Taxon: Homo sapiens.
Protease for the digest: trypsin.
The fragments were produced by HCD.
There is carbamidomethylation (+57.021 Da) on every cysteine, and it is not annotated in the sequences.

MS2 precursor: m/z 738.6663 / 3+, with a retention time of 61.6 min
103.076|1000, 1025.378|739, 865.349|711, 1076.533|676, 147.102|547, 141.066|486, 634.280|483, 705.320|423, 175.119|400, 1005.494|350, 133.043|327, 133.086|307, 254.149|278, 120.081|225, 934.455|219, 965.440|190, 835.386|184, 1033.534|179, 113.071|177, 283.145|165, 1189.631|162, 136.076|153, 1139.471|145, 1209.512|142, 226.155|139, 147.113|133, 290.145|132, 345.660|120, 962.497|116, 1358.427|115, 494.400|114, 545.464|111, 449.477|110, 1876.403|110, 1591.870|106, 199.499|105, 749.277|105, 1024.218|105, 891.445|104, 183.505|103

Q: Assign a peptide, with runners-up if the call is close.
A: [+43.0058]-PICAVGHGVAALCCATNEDR
Certainty: 99%

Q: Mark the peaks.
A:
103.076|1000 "?", 1025.378|739 "y8", 865.349|711 "y7", 1076.533|676 "b11", 147.102|547 "?", 141.066|486 "b1", 634.280|483 "y5", 705.320|423 "y6", 175.119|400 "y1", 1005.494|350 "b10", 133.043|327 "imm(C(cam))", 133.086|307 "?", 254.149|278 "b2", 120.081|225 "?", 934.455|219 "b9", 965.440|190 "?", 835.386|184 "b8", 1033.534|179 "?", 113.071|177 "a1", 283.145|165 "?", 1189.631|162 "?", 136.076|153 "?", 1139.471|145 "?", 1209.512|142 "y10", 226.155|139 "a2", 147.113|133 "?", 290.145|132 "y2", 345.660|120 "?", 962.497|116 "?", 1358.427|115 "?", 494.400|114 "?", 545.464|111 "?", 449.477|110 "?", 1876.403|110 "?", 1591.870|106 "?", 199.499|105 "?", 749.277|105 "?", 1024.218|105 "?", 891.445|104 "?", 183.505|103 "?"